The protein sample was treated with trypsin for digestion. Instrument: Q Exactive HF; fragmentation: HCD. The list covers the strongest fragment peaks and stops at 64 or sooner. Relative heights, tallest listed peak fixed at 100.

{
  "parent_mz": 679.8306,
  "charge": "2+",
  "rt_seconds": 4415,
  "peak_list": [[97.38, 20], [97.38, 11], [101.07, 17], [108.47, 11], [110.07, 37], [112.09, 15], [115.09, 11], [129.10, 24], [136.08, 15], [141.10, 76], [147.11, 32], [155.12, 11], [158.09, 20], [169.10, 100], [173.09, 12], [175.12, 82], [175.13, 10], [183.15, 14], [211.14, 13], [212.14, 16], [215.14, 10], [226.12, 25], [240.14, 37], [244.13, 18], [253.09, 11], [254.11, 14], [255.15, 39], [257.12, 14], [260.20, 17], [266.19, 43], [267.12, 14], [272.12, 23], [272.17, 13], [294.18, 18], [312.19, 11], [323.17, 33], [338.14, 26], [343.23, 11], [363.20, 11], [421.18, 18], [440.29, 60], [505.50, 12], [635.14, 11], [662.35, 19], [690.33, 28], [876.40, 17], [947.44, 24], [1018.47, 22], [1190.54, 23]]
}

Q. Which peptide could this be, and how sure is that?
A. PAATAAADC[+57.0215]NAAVR 99%

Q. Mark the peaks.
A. R-NH3 immonium at 112.09, a2 at 141.10, y1-NH3 at 158.09, b2 at 169.10, int. AT at 173.09, y1 at 175.12, a3 at 212.14, int. AAT-H2O at 226.12, b3 at 240.14, int. AAT at 244.13, int. NAA at 257.12, b4-H2O at 323.17, y6 at 690.33, y8 at 876.40, y9 at 947.44, y10 at 1018.47

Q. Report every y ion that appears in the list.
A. y1, y6, y8, y9 and y10.

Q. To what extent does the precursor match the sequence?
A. The expected m/z is 679.8277, making the error +4.3 ppm.

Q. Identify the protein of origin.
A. Uncharacterized protein (CHLRE_18g750047v5, A0A2K3CNK7), residues 3717 to 3730 (other genes whose proteins hold it: 3).